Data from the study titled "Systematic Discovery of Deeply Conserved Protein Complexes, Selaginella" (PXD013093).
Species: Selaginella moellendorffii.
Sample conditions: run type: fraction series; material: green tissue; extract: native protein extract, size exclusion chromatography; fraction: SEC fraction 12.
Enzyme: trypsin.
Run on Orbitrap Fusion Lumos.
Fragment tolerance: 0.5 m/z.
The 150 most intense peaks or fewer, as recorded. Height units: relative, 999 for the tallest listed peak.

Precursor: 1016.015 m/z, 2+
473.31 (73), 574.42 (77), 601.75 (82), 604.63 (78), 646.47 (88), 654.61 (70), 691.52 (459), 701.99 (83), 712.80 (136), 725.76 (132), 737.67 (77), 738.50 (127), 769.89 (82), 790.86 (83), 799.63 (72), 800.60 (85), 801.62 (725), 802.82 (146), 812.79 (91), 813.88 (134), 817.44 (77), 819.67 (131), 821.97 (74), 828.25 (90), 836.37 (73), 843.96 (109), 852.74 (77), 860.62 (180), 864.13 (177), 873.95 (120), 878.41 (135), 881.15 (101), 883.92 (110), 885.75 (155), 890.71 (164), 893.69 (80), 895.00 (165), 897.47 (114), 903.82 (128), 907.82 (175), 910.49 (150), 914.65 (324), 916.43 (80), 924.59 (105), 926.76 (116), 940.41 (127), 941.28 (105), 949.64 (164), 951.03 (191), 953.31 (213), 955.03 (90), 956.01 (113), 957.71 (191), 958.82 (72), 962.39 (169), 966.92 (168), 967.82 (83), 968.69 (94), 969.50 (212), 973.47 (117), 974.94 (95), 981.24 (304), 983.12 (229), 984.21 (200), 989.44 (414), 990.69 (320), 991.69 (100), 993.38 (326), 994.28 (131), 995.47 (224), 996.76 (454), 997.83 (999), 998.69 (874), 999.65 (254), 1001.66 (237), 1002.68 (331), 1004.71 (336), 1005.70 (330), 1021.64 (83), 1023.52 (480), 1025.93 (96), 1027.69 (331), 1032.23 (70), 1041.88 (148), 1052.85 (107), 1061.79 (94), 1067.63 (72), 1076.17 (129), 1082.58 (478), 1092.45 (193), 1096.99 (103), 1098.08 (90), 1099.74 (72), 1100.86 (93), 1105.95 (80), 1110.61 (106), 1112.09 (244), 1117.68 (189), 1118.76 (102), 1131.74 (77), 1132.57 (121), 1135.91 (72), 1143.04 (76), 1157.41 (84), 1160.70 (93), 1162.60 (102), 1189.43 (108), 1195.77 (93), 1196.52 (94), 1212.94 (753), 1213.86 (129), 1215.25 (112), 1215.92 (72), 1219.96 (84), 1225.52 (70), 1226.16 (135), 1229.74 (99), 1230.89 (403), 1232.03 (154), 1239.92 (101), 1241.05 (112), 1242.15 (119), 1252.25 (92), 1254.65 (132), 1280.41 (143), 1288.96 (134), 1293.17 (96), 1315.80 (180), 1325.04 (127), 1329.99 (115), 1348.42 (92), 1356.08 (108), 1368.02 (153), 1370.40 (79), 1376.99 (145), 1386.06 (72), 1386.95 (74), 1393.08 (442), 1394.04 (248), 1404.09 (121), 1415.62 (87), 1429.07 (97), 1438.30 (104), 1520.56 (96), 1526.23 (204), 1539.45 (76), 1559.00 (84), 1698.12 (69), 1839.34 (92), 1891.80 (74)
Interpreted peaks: [(1212.94, "b11"), (801.62, "b7"), (691.52, "y7"), (1230.89, "y12"), (1004.71, "y10"), (1027.69, "b9"), (914.65, "b8"), (1117.68, "y11"), (890.71, "y9"), (1232.03, "y12 iso1"), (802.82, "b7 iso1"), (819.67, "y8"), (1329.99, "y13"), (1118.76, "y11 iso1"), (1195.77, "b11-NH3"), (1559.00, "y15"), (604.63, "y6"), (574.42, "b5"), (473.31, "b4"), (1099.74, "y11-H2O")]
Call: [Acetyl]-AMEVTQVLLNAQSADGSVR
Conf.: 90%
Modified residues: acetylation on the N-terminus | Calculated monoisotopic mass: 2030.0103 Da | Explained intensity: 20% | Bonds covered: 10 of 18 | Measured neutral mass: 2030.015 Da | Order taken from the database: A1-V4, A14-R19